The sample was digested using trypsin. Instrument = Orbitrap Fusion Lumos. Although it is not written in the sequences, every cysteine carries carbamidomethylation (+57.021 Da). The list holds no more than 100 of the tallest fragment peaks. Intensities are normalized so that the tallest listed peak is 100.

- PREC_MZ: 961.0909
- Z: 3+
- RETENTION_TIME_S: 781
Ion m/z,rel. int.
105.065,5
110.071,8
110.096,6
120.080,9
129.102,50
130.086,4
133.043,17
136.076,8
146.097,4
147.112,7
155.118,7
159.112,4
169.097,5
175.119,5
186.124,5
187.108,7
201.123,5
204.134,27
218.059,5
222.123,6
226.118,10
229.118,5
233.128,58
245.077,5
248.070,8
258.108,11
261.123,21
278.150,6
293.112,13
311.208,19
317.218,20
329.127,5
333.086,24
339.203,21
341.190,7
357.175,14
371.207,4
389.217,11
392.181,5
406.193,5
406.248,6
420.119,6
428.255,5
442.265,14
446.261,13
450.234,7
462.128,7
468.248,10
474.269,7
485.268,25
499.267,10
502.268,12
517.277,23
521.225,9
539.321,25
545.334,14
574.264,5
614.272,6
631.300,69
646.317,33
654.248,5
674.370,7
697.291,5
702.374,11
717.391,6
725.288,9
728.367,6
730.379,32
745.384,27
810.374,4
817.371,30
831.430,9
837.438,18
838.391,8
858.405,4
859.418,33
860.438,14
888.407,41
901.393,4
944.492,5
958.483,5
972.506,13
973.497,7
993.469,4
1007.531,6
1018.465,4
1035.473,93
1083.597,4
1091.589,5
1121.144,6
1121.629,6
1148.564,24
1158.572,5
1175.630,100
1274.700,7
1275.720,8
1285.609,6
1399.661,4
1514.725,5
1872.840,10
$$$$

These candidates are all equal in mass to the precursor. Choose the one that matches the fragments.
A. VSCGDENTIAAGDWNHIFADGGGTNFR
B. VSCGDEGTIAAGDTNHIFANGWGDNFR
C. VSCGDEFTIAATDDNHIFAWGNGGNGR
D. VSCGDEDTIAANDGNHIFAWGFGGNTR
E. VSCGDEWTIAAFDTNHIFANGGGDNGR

It's C: VSCGDEFTIAATDDNHIFAWGNGGNGR.

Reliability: confident
Peak annotations:
y1 175.119
y6 574.264
y7 631.300
y8 817.371
y9 888.407
y10 1035.473
y11 1148.564
y12 1285.609
y13 1399.661
y17^2 901.393
y18 1872.840
y19^2 993.469
b2 187.108
y7-NH3 614.272
b2-H2O 169.097
b3-H2O 329.127
a2 159.112
int(CGD) 333.086
int(SCGD) 420.119
int(CGDE) 462.128
immonium H 110.071
immonium F 120.080
immonium C(cam) 133.043